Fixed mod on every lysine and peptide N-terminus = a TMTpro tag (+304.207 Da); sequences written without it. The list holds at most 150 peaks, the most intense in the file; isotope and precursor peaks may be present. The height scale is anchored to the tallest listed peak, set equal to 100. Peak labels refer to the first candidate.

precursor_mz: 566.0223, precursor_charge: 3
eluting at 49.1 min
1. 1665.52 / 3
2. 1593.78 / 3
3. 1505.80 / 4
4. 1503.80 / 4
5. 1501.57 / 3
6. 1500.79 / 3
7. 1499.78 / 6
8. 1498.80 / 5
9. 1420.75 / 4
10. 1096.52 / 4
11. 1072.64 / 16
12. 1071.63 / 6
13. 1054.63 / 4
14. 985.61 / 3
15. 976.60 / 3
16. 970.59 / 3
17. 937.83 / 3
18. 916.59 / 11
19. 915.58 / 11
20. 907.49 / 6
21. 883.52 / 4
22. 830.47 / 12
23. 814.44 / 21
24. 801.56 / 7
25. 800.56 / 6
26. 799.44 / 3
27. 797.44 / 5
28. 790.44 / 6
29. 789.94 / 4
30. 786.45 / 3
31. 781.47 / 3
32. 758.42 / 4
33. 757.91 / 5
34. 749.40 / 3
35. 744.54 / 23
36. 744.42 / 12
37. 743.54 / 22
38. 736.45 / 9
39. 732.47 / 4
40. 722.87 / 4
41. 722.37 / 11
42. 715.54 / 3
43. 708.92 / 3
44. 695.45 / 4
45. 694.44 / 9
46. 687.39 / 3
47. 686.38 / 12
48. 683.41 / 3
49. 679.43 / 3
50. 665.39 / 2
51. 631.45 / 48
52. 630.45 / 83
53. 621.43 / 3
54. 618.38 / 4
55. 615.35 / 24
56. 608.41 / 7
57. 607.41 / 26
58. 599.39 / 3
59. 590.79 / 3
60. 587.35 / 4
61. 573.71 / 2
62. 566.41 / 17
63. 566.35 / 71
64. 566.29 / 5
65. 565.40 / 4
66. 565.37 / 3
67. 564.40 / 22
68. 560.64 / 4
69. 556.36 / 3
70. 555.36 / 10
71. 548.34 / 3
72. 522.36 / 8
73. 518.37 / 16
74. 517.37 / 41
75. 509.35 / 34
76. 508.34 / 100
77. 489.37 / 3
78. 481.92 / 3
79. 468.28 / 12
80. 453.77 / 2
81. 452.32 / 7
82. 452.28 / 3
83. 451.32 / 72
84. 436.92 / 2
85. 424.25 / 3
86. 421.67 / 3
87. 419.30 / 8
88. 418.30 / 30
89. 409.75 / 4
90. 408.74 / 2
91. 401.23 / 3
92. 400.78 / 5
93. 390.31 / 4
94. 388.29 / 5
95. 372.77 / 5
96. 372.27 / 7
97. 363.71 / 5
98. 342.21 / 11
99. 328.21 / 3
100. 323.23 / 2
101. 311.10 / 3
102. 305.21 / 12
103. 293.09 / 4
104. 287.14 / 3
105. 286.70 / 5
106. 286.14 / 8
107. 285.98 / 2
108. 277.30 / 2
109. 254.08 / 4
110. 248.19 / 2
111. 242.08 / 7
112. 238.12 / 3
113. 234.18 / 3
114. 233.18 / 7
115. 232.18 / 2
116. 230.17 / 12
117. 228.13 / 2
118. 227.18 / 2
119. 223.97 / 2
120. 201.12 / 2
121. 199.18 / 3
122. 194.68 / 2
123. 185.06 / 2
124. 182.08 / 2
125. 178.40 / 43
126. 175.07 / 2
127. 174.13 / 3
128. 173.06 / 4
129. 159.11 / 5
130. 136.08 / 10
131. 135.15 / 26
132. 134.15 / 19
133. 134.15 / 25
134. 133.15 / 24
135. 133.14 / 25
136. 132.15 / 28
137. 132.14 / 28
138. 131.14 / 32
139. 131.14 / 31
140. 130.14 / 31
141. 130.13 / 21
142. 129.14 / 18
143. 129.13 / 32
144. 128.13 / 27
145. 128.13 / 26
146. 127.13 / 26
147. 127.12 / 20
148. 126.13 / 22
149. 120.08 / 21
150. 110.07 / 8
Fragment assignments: 451.32 = y1 +K | 508.34 = y2 +G | 607.41 = y3 +V | 694.44 = y4 +S | 781.47 = y5 +S | 418.30 = b1 +L | 517.37 = b2 +V | 630.45 = b3 +L | 743.54 = b4 +L | 800.56 = b5 +G | 915.58 = b6 +D | 1071.63 = b8-H2O | 390.31 = a1 | 489.37 = a2 | 715.54 = a4 | 173.06 = internal GD | 175.07 = internal SS | 199.18 = internal LL-CO | 227.18 = internal LL | 286.14 = internal LGD | 305.21 = whole tag | 126.13 = reporter ion | 127.12 = reporter ion | 127.13 = reporter ion | 128.13 = reporter ion | 128.13 = reporter ion | 129.13 = reporter ion | 129.14 = reporter ion | 130.13 = reporter ion | 130.14 = reporter ion | 131.14 = reporter ion | 131.14 = reporter ion | 132.14 = reporter ion | 132.15 = reporter ion | 133.14 = reporter ion | 133.15 = reporter ion | 134.15 = reporter ion | 134.15 = reporter ion | 135.15 = reporter ion | 287.14 = internal LGD 13C | 419.30 = b1 13C | 452.32 = y1 13C | 509.35 = y2 13C | 518.37 = b2 13C | 608.41 = y3 13C | 631.45 = b3 13C | 695.45 = y4 13C | 916.59 = b6 13C
Suggested sequence: LVLLGDSSVGK (99%)
Elemental formula: C64[13C]14H136N14[15N]4O22
Matched intensity: 61%
Cleavages seen: 10 of 10
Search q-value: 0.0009
Protein match: GTP-binding protein YPT52 (YPT52, P36018)
Location: 6-16
Organism: Saccharomyces cerevisiae
Residues whose order the peaks leave open: none

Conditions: The sample was obtained from Saccharomyces cerevisiae. The sample: strain: W303; material: cells; genotype: wild type; medium: YEPD (yeast extract, peptone, glucose); method: TMT isobaric labelling. Enzymatic digestion was performed using trypsin. Fragmentation technique: HCD.